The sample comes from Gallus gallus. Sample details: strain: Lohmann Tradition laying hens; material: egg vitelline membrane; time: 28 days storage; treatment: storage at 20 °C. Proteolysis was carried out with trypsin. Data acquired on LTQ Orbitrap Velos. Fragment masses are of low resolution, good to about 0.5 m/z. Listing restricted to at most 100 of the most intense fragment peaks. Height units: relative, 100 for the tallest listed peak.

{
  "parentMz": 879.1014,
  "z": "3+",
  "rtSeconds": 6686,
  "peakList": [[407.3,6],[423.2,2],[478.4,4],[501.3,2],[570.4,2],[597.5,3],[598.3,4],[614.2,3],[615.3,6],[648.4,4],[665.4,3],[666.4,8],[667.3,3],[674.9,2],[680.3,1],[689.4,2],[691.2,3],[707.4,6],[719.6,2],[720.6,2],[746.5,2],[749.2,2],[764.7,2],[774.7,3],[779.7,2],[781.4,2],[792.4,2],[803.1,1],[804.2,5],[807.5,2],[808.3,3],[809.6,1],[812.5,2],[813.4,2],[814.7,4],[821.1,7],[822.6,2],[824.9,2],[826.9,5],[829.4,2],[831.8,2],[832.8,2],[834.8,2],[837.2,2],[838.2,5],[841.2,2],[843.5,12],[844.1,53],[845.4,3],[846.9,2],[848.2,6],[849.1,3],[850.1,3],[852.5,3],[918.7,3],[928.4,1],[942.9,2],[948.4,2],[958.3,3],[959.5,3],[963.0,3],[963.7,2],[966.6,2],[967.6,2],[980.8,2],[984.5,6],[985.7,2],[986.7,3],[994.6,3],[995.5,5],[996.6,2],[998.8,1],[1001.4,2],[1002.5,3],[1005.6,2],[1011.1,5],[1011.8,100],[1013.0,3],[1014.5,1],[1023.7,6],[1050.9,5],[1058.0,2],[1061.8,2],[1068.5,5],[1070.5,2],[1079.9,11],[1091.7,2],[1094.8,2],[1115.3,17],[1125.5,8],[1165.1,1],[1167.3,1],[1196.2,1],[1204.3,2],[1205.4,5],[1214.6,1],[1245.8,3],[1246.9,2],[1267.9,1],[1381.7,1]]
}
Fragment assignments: 407.3 y3; 478.4 y4; 614.2 b6; 648.4 y6; 843.5 a9; 918.7 y18^2; 984.5 b10; 985.7 b10+i; 995.5 y9; 996.6 y9+i; 1011.8 y20^2; 1079.9 b22^2; 1115.3 b23^2
Candidate: AIAN[Deamidated]NEADAISLDGGQVFEAGLAPYK
Conf.: uncertain
Other contenders: AIANN[Deamidated]EADAISLDGGQVFEAGLAPYK (outside chance); AIANNEADAISLDGGQ[Deamidated]VFEAGLAPYK (outside chance)
Neutral mass: 2634.282 Da